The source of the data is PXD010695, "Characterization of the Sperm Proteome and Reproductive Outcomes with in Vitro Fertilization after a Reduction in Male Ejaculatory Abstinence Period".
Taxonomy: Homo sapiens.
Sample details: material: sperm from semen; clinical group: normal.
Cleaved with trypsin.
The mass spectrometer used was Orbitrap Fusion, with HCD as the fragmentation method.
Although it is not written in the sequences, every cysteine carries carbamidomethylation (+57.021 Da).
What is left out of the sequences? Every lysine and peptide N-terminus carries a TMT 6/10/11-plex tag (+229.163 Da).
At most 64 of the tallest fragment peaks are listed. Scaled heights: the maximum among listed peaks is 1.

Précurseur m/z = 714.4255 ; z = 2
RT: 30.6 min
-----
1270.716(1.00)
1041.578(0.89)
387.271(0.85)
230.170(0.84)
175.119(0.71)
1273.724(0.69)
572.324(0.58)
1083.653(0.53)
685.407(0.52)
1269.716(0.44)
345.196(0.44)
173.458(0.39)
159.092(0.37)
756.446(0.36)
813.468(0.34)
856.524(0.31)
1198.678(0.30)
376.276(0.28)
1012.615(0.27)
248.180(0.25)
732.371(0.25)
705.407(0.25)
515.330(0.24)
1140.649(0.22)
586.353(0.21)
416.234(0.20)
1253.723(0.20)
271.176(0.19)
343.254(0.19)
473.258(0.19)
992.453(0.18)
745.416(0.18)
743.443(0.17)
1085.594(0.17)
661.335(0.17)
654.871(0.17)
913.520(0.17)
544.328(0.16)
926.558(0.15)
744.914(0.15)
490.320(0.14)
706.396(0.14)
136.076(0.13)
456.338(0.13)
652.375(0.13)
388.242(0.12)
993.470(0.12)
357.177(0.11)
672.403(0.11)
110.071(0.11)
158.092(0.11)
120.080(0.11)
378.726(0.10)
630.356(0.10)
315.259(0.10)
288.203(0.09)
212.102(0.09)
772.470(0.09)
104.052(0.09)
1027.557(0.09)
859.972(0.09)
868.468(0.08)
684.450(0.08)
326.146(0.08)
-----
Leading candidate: DAGVIAGLN[Deamidated]VLR, secure
Chemical formula: C60[13C]4H111N16[15N]O19; Precursor error: +1.2 ppm; Bond coverage: 11 of 11; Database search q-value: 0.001; Stretches of unproven order: none
Peak annotations:
158.092  y1-NH3
175.119  y1
230.170  whole tag
271.176  y2-NH3
288.203  y2
345.196  b1
357.177  internal AGLN[Deamidated]
387.271  y3
388.242  a2
416.234  b2
473.258  b3
544.328  a4
572.324  b4
672.403  y6
685.407  b5
743.443  y7
756.446  b6
813.468  b7
856.524  y8
926.558  b8
1012.615  y10
1041.578  b9
1083.653  y11
1140.649  b10
1253.723  b11